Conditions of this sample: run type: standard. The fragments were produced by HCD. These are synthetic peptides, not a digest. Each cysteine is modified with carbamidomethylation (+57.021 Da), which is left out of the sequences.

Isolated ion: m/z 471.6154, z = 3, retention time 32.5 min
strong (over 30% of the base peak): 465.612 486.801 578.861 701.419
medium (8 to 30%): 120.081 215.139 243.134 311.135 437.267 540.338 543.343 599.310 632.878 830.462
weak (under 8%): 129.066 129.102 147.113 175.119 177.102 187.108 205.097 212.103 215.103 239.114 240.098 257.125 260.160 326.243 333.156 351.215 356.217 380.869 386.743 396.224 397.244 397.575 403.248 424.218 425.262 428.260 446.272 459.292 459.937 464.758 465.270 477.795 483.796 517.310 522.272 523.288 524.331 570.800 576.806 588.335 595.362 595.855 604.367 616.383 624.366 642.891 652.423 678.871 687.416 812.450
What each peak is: y1+ +R at 175.12; y4+ +TLG at 446.27; y5+ +A at 517.31; y6+ +V at 616.38; y7++ +R at 386.74; y8++ +T at 437.27; y9++ +V at 486.80; y10++ +L at 543.34; y11++ +A at 578.86; y12++ +Q at 642.89; b2+ +QQ at 257.13; y4-H2O+ at 428.26; y9-H2O++ at 477.80; b2-H2O+ at 239.11; b2-NH3+ at 240.10; b3-NH3+ at 311.14; b4-NH3+ at 424.22; b5-NH3+ at 523.29; parent-H2O+++ at 465.61; internal TL at 215.14
Peptide candidates: {"QQALVTRVATLGR": "99%"}
PTMs: none; Elemental formula: C60H109N21O18; Monoisotopic mass: 1411.8259 Da; Precursor error: -1.1 ppm; Backbone bonds with an ion: 10 of 12; Neutral mass: 1411.824 Da; Stretches of unproven order: T10-G12